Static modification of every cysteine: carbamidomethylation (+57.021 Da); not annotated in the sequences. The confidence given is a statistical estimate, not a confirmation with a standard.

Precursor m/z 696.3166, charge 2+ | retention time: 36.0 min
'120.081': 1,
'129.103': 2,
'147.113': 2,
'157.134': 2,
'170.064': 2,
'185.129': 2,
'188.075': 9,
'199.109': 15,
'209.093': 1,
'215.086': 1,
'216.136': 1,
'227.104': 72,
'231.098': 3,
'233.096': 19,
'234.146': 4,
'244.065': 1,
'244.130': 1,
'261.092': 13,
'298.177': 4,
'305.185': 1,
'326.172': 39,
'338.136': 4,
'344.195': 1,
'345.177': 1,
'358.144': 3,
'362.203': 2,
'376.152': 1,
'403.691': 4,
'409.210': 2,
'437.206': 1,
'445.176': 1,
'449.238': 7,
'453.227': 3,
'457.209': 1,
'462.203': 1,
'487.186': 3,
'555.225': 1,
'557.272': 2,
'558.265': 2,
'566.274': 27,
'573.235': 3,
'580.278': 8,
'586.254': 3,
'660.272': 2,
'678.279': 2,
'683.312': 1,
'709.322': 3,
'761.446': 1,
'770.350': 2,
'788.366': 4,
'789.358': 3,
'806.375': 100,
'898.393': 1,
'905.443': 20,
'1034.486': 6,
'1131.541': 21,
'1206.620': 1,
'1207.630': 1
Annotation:
ion	m/z
y1	147.11
y2	234.15
y3	362.20
y4	449.24
y5	580.28
y6	709.32
y7	806.38
y7²⁺	403.69
y8	905.44
y8²⁺	453.23
y9	1034.49
y10	1131.54
y10²⁺	566.27
b2	261.09
b3	358.14
b4	487.19
b5	586.25
b6	683.31
y1-H2O	129.10
y2-H2O	216.14
y3-H2O	344.20
y3-NH3	345.18
y7-H2O	788.37
y10-H2O²⁺	557.27
a2	233.10
a5	558.27
internal-EP-CO	199.11
internal-EP-H2O	209.09
internal-EP	227.10
internal-PEV	326.17
internal-PEMS	445.18
internal-PEMSQ	573.24
internal-PEMSQS	660.27
Match: MEPEVPEMSQSK (confidence 0.99)
Elemental formula: C57H94N14O22S2
Monoisotopic mass: 1390.6109 Da
Mass error: +5.6 ppm
Intensity explained: 89%
From protein: Uncharacterized protein C1orf87 (C1orf87, Q8N0U7)
Taxon: Homo sapiens
Stretches of unproven order: M1-E2

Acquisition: Taxonomy: Homo sapiens. The fragments were produced by HCD.